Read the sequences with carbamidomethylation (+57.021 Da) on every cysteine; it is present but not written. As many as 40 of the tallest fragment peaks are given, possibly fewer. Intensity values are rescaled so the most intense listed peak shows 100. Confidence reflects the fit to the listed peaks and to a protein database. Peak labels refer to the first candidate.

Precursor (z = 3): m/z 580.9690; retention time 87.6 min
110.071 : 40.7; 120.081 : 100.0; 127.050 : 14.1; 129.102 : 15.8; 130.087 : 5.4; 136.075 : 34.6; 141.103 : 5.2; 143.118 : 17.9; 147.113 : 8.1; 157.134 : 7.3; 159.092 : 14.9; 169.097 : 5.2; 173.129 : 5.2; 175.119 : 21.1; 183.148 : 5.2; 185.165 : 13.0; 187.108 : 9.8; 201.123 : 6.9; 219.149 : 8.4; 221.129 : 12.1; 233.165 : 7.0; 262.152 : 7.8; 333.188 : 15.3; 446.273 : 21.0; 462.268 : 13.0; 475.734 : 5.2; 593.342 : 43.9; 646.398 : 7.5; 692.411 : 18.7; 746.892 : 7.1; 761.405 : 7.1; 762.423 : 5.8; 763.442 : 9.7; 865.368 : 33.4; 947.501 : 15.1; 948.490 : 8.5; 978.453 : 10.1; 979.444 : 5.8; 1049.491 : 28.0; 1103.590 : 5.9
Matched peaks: 120.081 -> Imm-F; 593.342 -> y5+; 865.368 -> b7+; 1049.491 -> b9+; 175.119 -> y1+; 446.273 -> y4+; 692.411 -> y6+; 333.188 -> y3+; 221.129 -> a2+; 978.453 -> b8+; 763.442 -> y7+; 262.152 -> y2+; 746.892 -> y13++
Proposed peptide: TFTRDEDLAVFLASR
Assignment confidence: near certain
Also possible: none
Theoretical neutral mass: 1739.8842 Da; Share of listed intensity explained: 52%; Backbone bonds with an ion: 9 of 14; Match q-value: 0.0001; Source protein: Protein amnionless (AMN, Q9BXJ7); Location: 172-186; Organism: Homo sapiens; Observed mass: 1739.885 Da

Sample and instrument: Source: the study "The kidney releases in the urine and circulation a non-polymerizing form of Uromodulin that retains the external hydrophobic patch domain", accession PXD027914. The sample under study is from Homo sapiens. The enzyme used for digestion was trypsin. Frag. method: HCD.